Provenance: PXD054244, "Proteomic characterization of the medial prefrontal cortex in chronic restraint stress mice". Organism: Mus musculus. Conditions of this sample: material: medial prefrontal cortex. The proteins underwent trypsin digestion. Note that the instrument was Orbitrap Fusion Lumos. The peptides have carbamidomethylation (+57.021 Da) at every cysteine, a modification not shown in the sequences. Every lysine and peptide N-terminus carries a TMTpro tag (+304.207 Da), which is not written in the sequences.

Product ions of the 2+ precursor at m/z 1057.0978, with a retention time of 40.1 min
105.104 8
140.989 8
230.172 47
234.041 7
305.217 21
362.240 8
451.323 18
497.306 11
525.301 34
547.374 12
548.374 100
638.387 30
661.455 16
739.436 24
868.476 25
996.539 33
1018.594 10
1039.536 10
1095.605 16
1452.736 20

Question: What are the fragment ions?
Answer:
intact tag	305.217
b1	362.240
y1	451.323
a2	497.306
b2	525.301
y2	548.374
b3	638.387
y3	661.455
b4	739.436
b5	868.476
b6	996.539
y6	1018.594
b7	1095.605
b10	1452.736

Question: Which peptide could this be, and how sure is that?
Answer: {"GYLTEQVNQDLPK": "99%"}

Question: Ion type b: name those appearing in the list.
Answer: b1, b2, b3, b4, b5, b6, b7 and b10.